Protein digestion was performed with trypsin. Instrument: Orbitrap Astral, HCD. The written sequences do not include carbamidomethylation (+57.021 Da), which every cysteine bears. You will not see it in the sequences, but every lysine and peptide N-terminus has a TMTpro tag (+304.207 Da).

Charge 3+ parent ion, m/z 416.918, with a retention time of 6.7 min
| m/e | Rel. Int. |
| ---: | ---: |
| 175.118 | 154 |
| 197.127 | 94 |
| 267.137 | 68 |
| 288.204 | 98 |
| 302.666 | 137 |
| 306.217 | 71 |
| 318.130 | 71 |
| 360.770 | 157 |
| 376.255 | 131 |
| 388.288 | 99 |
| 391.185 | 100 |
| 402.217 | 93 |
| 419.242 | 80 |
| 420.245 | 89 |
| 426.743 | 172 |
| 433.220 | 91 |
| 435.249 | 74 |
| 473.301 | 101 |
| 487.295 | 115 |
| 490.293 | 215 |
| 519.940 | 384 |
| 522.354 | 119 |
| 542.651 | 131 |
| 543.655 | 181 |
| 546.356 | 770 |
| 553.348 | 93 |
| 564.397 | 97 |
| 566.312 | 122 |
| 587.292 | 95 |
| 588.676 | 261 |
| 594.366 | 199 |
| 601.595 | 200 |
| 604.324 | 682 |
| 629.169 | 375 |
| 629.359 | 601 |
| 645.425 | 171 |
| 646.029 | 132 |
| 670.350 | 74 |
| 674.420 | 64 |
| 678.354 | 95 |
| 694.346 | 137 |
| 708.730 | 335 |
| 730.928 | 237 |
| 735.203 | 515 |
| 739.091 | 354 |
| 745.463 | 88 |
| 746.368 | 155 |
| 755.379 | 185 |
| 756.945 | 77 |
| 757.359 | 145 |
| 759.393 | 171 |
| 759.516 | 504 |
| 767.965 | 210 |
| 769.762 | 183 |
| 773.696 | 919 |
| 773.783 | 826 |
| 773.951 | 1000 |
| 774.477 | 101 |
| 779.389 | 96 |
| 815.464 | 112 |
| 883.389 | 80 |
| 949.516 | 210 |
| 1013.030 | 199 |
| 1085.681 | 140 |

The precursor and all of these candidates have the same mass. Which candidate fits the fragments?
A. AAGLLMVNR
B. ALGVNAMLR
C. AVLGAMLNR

ALGVNAMLR, candidate B. Matches among the b and y ions: 2 for A, 8 for B and 5 for C.

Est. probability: 99%
Peak assignments:
* 546.356 = b3
* 604.324 = y5
* 645.425 = b4
* 175.118 = y1
* 302.666 = y5++
* 376.255 = b1
* 288.204 = y2
* 587.292 = y5-NH3
* 402.217 = y3-NH3
* 419.242 = y3